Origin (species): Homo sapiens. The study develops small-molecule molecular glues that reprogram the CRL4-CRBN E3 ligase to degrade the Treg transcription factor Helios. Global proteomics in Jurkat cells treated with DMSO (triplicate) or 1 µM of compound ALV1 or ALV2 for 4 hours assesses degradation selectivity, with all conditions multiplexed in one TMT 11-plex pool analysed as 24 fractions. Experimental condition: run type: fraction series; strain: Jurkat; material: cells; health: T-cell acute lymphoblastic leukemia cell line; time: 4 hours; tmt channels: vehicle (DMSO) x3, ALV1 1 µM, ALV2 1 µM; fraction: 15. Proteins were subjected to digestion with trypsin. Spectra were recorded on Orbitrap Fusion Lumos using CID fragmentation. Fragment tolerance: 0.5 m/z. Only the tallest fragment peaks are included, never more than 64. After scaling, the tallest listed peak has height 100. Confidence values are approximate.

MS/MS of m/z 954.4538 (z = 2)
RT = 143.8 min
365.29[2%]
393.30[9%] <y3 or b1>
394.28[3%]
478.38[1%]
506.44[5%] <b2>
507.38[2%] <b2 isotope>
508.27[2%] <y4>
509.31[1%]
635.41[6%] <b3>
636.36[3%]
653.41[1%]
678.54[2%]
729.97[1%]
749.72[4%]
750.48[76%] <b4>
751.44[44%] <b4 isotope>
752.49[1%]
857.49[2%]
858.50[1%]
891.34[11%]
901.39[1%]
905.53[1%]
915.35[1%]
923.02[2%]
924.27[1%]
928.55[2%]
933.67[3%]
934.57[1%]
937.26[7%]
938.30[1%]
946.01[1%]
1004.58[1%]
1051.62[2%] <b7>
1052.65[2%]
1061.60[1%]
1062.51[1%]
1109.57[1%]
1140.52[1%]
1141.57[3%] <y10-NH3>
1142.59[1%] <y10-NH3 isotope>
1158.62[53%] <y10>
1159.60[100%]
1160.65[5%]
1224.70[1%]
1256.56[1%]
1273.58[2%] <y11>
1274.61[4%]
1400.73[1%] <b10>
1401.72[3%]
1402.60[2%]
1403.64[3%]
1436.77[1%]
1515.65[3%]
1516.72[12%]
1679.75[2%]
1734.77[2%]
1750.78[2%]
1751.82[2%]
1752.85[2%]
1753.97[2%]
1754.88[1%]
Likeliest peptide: [TMT6plex]-YIEDPGFGYEDFAR
Certainty: very high
Modified residues: a TMT 6/10/11-plex tag on the N-terminus
Chemical formula: C86[13C]4H123N18[15N]O27
Mass error: -0.5 ppm
Intensity explained: 49%
Backbone bonds with an ion: 5 of 13
Protein: Sestrin-3 (SESN3, P58005)
Protein positions: 327-340
Taxon: Homo sapiens
Stretches of unproven order: Y1-I2, P5-F7, G8-E10, D11-R14